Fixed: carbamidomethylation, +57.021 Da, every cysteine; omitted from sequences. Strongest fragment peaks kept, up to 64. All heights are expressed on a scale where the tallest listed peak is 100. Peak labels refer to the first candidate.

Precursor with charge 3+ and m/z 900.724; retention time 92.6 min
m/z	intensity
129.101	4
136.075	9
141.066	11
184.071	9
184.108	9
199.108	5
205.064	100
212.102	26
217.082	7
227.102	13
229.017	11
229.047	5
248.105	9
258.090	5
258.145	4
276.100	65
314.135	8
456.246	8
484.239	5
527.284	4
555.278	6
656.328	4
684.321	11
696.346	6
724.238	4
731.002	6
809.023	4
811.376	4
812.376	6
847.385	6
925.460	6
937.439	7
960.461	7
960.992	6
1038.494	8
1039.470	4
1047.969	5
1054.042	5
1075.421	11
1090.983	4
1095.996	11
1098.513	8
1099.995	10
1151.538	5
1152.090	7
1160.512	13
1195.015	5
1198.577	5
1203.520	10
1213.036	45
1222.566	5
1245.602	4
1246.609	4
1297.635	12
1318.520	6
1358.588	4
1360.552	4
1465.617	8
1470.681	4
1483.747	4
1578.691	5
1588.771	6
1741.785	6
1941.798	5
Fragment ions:
| m/z | ion |
|---|---|
| 136.08 | imm Y |
| 141.07 | b2-CH4SO |
| 199.11 | internal PE-CO |
| 205.06 | b2 |
| 212.10 | b3-CH4SO |
| 217.08 | y2-H2O |
| 227.10 | internal PE |
| 248.11 | a3 |
| 258.09 | b3-H2O |
| 258.15 | internal SGL |
| 276.10 | b3 |
| 314.14 | internal PES |
| 484.24 | internal PESGL |
| 555.28 | internal PESGLA |
| 724.24 | y7 |
| 812.38 | b9-H2O |
| 1047.97 | y19-NH3++ |
| 1075.42 | y10 |
| 1090.98 | y20-H2O++ |
| 1100.00 | y20++ |
| 1203.52 | y11 |
| 1213.04 | y22++ |
| 1318.52 | y12 |
| 1465.62 | y13 |
| 1578.69 | y14 |
| 1741.79 | y15 |
| 1941.80 | y17 |
Proposed peptide: M[+15.9949]GAPESGLAEYLFDKHTLGDSDN[+0.9840]ES
Probability: 0.80
Next best: none of these (0.20)

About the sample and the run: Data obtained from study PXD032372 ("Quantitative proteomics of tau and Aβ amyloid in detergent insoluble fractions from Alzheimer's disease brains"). organism=Homo sapiens. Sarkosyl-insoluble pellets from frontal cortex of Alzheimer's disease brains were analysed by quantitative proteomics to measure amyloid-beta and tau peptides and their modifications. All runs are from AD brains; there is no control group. Experimental condition: material: frontal cortex; clinical group: Alzheimer's disease. Peptides were produced with trypsin as the protease. Measured on Orbitrap Eclipse (HCD).